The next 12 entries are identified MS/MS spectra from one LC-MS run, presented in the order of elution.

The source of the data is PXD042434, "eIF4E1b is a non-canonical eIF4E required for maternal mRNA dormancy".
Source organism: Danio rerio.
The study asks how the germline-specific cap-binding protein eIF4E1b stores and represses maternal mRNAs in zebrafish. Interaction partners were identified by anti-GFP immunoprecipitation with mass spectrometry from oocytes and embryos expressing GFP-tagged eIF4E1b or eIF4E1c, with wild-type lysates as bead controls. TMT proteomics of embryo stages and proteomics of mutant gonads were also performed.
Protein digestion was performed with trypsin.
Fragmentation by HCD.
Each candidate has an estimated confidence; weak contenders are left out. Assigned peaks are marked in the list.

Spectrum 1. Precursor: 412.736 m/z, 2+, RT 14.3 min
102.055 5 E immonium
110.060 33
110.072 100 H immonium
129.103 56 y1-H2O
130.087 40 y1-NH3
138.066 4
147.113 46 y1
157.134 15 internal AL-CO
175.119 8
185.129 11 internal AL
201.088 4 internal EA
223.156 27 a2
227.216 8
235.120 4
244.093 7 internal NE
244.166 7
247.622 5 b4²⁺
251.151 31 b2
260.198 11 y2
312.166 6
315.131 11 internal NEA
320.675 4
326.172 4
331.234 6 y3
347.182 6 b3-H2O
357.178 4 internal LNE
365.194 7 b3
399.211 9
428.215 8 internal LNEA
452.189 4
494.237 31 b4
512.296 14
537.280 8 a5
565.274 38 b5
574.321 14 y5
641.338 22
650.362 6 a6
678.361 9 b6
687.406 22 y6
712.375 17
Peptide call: HLNEALK
Certainty: high
Lower-ranked matches: n/a
Intensity explained: 79%; Backbone bonds with an ion: 6 of 6; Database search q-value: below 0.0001

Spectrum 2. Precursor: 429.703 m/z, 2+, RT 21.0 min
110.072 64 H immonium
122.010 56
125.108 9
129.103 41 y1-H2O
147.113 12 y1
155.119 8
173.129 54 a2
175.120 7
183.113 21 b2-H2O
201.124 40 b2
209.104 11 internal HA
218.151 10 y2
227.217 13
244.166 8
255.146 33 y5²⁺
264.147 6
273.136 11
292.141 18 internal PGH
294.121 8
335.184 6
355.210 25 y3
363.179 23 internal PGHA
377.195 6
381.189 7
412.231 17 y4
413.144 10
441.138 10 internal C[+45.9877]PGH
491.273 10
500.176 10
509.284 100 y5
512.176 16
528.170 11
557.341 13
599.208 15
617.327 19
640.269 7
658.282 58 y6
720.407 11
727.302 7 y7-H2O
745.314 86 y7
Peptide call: LSC[+45.9877]PGHAK
Certainty: fairly high
Lower-ranked matches: n/a

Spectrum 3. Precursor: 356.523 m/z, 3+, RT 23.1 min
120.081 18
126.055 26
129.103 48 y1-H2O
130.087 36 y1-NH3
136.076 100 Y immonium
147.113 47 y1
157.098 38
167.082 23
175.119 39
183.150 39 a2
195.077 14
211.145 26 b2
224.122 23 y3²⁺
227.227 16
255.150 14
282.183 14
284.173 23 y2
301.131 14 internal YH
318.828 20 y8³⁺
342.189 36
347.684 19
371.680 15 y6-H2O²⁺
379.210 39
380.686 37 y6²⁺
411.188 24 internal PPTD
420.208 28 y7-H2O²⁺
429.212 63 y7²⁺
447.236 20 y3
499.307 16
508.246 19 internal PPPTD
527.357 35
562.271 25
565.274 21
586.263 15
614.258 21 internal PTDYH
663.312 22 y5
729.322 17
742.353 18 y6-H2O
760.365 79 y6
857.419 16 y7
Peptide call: LPPPTDYHK
Certainty: high
Lower-ranked matches: n/a
Intensity explained: 63%; Backbone bonds with an ion: 7 of 8; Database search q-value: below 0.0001; Taxon: Danio rerio
Probable second peptide in the scan: RQGYGEGFR (3+, m/z 357.18): y1 at 175.119, b3 at 342.189, y3 at 379.210, b5 at 562.271, y5 at 565.274

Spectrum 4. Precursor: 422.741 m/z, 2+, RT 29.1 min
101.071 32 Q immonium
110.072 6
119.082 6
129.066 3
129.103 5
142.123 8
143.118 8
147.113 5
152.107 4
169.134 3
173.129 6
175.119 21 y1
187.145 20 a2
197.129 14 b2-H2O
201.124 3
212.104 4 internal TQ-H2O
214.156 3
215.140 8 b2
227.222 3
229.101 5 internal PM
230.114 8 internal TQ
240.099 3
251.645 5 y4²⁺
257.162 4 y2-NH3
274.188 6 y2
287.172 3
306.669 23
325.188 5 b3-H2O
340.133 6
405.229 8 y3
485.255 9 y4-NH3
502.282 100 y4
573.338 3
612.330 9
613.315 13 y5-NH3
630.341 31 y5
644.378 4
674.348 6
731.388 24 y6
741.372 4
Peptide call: LTQPMVR
Certainty: high
Lower-ranked matches: n/a
Intensity explained: 72%; Backbone bonds with an ion: 6 of 6; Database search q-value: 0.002; Taxon: Danio rerio

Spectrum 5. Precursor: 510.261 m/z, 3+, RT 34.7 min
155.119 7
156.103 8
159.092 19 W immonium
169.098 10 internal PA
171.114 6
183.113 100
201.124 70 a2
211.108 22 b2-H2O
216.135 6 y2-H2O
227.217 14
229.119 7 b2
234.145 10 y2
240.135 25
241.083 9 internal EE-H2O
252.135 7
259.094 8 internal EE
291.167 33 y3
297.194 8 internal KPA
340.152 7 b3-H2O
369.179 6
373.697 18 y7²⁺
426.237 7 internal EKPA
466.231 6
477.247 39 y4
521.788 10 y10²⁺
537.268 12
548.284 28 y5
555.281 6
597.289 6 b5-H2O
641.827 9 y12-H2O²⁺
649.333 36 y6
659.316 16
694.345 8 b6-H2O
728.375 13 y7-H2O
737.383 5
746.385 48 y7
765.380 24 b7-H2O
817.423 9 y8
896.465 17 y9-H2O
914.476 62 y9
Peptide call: EVEEKPAPTAWGSK
Certainty: high
Lower-ranked matches: n/a
Intensity explained: 71%; Backbone bonds with an ion: 10 of 13; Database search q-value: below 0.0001; Taxon: Danio rerio

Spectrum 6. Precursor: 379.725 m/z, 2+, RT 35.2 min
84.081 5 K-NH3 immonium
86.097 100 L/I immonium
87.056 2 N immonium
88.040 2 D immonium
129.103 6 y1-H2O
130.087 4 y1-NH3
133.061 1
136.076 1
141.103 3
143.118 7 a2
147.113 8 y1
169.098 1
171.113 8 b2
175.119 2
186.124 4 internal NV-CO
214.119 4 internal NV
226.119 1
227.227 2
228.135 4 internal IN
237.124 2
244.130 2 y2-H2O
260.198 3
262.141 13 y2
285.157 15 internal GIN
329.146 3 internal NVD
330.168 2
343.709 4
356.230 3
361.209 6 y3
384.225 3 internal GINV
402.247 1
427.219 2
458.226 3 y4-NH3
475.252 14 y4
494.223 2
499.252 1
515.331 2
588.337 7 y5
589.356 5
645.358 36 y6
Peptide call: LGINVDK
Certainty: high
Lower-ranked matches: n/a
Intensity explained: 87%; Backbone bonds with an ion: 6 of 6; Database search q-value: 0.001; Taxon: Danio rerio

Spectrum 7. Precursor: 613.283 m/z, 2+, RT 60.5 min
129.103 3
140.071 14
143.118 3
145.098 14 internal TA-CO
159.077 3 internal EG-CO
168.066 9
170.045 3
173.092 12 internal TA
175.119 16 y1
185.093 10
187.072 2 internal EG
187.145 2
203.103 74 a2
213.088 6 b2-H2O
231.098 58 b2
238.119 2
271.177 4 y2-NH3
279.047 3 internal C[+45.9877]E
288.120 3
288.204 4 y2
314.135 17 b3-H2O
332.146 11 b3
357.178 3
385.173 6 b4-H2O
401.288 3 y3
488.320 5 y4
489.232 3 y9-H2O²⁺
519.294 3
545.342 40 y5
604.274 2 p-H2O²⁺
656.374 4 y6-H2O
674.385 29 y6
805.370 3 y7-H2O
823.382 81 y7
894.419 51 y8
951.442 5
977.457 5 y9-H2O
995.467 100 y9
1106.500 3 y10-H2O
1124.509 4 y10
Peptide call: TETAC[+45.9877]EGSILR
Certainty: fairly high
Lower-ranked matches: n/a
Taxon: Danio rerio

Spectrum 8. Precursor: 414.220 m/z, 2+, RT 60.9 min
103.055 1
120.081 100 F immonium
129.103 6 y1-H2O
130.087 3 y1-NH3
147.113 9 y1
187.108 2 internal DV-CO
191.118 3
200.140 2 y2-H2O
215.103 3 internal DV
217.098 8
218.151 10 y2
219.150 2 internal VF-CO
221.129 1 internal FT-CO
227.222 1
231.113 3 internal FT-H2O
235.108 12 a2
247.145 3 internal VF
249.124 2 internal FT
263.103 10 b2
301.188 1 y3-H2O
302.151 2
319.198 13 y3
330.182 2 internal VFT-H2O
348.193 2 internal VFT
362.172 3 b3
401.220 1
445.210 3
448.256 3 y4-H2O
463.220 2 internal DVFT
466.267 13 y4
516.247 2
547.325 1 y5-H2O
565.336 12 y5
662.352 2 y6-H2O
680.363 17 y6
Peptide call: FDVFTAK
Certainty: high
Lower-ranked matches: n/a
Intensity explained: 92%; Backbone bonds with an ion: 6 of 6; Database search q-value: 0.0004

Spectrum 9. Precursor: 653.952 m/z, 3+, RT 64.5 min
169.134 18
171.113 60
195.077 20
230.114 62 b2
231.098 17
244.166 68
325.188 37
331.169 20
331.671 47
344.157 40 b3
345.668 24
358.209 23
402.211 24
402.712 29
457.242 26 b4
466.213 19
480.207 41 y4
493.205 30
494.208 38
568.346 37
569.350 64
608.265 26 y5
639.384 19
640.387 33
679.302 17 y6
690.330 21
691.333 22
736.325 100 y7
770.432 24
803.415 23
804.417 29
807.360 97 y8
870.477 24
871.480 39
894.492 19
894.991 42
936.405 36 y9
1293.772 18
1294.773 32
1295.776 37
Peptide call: TQNIYEM[+15.9949]QEAGAQGVC[+45.9877]R
Certainty: fairly high
Lower-ranked matches: n/a

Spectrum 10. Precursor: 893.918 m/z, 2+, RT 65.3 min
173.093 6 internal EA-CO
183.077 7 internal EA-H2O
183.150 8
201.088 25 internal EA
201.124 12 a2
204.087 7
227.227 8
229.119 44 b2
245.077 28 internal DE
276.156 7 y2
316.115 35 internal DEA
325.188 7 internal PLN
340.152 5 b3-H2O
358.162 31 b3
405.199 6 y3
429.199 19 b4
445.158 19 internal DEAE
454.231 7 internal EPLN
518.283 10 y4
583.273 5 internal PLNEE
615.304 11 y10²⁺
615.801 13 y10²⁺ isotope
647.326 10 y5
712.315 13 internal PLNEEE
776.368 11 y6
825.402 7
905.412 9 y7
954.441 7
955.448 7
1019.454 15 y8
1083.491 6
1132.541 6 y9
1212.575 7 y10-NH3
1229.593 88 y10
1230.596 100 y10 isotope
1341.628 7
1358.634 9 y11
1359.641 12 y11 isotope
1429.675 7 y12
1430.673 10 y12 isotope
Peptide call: IDEAEPLNEEELEEK
Certainty: high
Lower-ranked matches: n/a
Intensity explained: 91%; Backbone bonds with an ion: 12 of 14; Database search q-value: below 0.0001; Taxon: Danio rerio

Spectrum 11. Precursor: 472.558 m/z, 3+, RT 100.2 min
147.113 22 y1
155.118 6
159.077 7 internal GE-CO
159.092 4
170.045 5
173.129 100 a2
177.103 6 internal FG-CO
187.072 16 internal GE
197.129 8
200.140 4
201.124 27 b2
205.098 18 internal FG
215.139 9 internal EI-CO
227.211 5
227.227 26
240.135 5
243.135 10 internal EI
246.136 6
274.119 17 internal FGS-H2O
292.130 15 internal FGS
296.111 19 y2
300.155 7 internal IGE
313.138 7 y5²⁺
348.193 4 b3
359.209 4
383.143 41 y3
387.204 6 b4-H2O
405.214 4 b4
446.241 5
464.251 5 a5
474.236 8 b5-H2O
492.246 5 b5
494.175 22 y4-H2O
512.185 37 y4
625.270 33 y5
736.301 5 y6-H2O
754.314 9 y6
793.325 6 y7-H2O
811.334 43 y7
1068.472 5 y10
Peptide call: SLFGSIGEIESC[+45.9877]K
Certainty: fairly high
Lower-ranked matches: n/a

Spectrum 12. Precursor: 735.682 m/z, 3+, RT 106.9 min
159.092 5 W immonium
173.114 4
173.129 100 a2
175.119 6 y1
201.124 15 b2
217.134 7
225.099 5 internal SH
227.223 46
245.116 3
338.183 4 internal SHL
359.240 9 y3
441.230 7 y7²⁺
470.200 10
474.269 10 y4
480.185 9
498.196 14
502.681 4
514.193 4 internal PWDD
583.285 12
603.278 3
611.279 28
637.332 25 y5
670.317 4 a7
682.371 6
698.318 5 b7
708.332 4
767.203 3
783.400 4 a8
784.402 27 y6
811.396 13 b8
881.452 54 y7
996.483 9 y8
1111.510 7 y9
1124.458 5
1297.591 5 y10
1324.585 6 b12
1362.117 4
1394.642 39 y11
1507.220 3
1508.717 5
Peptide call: SLGDTSHLPWDDPFYDIAR
Certainty: high
Lower-ranked matches: n/a
Intensity explained: 68%; Backbone bonds with an ion: 12 of 18; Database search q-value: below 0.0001; Taxon: Danio rerio